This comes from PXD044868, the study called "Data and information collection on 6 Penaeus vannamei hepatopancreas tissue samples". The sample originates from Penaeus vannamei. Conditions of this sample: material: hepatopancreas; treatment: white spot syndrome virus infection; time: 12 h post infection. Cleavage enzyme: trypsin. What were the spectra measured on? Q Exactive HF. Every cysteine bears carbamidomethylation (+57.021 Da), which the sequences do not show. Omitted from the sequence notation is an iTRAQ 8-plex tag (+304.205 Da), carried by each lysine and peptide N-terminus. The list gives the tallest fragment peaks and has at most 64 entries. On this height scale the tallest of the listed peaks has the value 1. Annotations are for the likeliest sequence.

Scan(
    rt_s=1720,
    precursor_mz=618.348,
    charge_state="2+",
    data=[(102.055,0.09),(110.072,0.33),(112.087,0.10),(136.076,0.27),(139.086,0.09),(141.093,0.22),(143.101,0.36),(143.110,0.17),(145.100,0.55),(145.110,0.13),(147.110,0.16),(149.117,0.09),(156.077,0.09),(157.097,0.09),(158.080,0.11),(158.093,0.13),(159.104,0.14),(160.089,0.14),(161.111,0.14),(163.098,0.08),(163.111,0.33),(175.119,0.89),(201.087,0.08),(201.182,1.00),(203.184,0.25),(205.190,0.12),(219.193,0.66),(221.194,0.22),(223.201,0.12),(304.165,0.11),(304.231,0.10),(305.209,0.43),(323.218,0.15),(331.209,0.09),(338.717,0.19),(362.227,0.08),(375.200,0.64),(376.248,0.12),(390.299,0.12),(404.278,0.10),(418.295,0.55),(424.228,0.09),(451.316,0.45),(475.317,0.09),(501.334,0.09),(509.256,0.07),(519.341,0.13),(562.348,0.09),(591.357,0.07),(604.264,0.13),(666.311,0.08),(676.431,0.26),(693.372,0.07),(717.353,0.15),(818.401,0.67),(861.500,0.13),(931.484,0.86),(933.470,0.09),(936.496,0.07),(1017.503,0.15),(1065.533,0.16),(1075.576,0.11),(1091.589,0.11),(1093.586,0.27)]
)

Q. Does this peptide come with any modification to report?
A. No, nothing to report.

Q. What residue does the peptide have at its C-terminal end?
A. Arginine, i.e. R.

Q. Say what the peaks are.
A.
immonium E 102.055
immonium R-17 112.087
y1-17 158.093
y1 175.119
y2 304.165
y3 375.200
a1 390.299
b1 418.295
b2-18 501.334
b2 519.341
y5 604.264
y6 717.353
y7 818.401
b5 861.500

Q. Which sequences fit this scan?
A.
* ITINDAER, probability 0.99

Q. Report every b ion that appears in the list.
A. b1, b2 and b5.

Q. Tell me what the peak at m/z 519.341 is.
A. Ion b2 is the peak at m/z 519.341: the first 2 residues (IT), charge 1+.

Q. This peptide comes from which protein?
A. Projectin (C7M84_009913, A0A423T5T3), residues 1390 to 1397.